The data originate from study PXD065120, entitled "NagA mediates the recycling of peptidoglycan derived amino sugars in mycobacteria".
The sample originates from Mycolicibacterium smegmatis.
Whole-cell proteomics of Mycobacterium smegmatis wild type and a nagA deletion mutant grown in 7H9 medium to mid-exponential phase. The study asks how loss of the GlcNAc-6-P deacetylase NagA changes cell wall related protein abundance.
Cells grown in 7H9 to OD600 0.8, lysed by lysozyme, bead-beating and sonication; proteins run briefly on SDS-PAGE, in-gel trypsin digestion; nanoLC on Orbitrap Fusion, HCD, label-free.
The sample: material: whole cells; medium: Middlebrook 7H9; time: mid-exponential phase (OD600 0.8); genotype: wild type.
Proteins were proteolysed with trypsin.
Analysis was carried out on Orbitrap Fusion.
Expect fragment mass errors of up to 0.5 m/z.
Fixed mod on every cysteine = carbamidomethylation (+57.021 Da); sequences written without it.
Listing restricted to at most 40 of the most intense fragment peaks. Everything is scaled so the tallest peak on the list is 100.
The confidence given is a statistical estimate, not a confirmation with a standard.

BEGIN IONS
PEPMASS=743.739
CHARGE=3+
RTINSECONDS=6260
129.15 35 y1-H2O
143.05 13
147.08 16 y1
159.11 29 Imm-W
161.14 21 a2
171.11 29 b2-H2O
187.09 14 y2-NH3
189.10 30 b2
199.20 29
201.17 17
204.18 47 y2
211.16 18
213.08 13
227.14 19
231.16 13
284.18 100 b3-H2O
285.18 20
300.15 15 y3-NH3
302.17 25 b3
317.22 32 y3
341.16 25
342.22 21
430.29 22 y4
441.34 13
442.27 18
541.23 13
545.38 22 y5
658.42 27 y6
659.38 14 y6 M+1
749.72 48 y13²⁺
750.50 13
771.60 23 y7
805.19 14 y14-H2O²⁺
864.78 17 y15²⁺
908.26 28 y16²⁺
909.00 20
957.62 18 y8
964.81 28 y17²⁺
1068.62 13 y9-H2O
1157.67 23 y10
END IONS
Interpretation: STILSTEPDKAEWLIDLLGK
Confidence in the match: 0.99
Calculated monoisotopic mass: 2228.1940 Da | Cleavages seen: 14 of 19 | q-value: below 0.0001 | Species: Mycolicibacterium smegmatis | Residues the ladder does not order: S1-T2, T6-E7, P8-K10, A11-E12